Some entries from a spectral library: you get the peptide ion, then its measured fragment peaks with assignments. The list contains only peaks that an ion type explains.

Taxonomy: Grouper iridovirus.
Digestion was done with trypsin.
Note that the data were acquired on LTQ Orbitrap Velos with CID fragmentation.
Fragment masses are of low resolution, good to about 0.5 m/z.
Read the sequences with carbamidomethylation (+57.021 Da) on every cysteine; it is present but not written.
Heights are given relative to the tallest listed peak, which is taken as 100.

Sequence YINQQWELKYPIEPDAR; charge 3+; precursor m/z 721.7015
246.11 = 12 y2+
249.12 = 7 a2+
399.33 = 12 y7++
458.33 = 9 y4+
480.84 = 6 y8++
544.91 = 9 y9++
587.37 = 8 y5+
601.43 = 7 y10++
647.41 = 6 b5+
665.96 = 10 y11++
675.33 = 10 b10-H2O++ or b10-NH3++
684.11 = 16 b10++
700.46 = 17 y6+
701.42 = 7 y6+ 13C
797.53 = 64 y7+
798.55 = 17 y7+ 13C
823.08 = 9 y13++
853.79 = 10 b13++
887.36 = 10 y14++
944.33 = 100 y15++
959.79 = 14 b15++
1075.71 = 9 b8+
1203.78 = 8 b9+
Certainty: very strong

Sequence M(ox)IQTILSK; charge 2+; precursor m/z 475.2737
233.06 = 32 a2+
261.27 = 20 b2+
347.39 = 19 y3+
389.20 = 13 b3+
443.31 = 100 y4-NH3+
460.31 = 10 y4+
466.16 = 25 precursor-H2O++
561.51 = 26 y5+
562.48 = 8 y5+ 13C
585.50 = 9 b5-H2O+
689.48 = 63 y6+
690.46 = 14 y6+ 13C
Certainty: very strong